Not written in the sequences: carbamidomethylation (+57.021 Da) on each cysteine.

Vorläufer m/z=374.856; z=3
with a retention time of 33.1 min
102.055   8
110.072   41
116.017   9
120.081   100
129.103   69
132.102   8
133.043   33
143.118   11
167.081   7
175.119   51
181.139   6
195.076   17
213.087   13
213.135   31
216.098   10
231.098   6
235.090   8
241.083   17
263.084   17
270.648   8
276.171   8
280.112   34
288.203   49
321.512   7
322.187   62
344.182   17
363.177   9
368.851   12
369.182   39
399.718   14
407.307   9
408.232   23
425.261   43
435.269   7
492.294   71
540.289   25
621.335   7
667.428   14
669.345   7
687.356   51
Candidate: CFKFDHLR [99%]
PTMs: only the fixed ones
Elemental formula: C51H75N15O12S
Calculated mass: 1121.5440 Da
Intensity explained: 61%
Bonds covered: 7 of 7
Protein's organism: Homo sapiens
Precursor neutral mass: 1121.546 Da
Peak assignments: 110.072 imm. H, 120.081 imm. F, 133.043 a1, 175.119 y1, 213.135 y3(2+), 270.648 y4(2+), 276.171 internal-FK, 280.112 a2, 288.203 y2, 321.512 y7(3+), 344.182 y5(2+), 368.851 precursor-18(3+), 369.182 precursor-17(3+), 399.718 y6-17(2+), 408.232 y6(2+), 425.261 y3, 540.289 y4, 669.345 y5-18, 687.356 y5

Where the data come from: Sample origin: Homo sapiens. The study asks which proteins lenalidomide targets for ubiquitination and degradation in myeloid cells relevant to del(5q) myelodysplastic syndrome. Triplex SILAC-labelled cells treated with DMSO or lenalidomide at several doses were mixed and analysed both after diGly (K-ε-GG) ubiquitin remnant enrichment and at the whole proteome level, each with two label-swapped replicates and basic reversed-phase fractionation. Sample conditions: extract: whole proteome; method: triplex SILAC (light/medium/heavy), basic reversed-phase fractionation, Q Exactive; silac mix: light DMSO, medium lenalidomide 1 uM, heavy lenalidomide 10 uM; fraction: 10. Fragmentation technique: HCD.